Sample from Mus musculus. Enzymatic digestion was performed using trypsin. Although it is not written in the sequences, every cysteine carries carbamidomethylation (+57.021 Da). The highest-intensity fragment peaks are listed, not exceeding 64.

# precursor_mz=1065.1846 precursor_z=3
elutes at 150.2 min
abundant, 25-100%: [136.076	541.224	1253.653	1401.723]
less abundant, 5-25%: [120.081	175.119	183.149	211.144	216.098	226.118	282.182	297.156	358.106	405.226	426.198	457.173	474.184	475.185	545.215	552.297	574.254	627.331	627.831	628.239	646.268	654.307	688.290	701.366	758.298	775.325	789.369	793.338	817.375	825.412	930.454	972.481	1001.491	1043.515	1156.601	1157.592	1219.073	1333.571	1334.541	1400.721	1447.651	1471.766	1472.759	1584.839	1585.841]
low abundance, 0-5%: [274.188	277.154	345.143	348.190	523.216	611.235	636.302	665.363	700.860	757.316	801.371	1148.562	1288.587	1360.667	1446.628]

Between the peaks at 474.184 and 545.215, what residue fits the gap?
The spacing of 71.031 matches alanine (A), whose residue mass is 71.037.

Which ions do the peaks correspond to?
120.081,Imm-F
136.076,Imm-Y
175.119,y1
183.149,internal PL-CO
211.144,internal PL
216.098,b2
226.118,internal PQ
274.188,y2
277.154,internal LY
282.182,internal PLA
297.156,internal PQA
345.143,b3
348.190,internal YLA
405.226,y3
426.198,internal PQAE
474.184,b4
541.224,internal PQAED
545.215,b5
552.297,y4
627.331,y10++
627.831,y10++ M+1
646.268,b6
654.307,internal PQAEDL
700.860,y11++
701.366,y11++ M+1
775.325,b7-H2O
793.338,b7
825.412,y6
972.481,y7
1043.515,y8
1156.601,y9
1253.653,y10
1400.721,y11
1401.723,y11 M+1
1446.628,b13
1471.766,y12
1472.759,y12 M+1
1584.839,y13
1585.841,y13 M+1

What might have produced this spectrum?
NTEEATFPQAEDLYLAFPLAFCIFMVR (very high, 99%)

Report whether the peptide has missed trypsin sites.
The peptide contains none.

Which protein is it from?
Ceramide synthase 6 (Cers6, Q8C172), residues 26 to 52.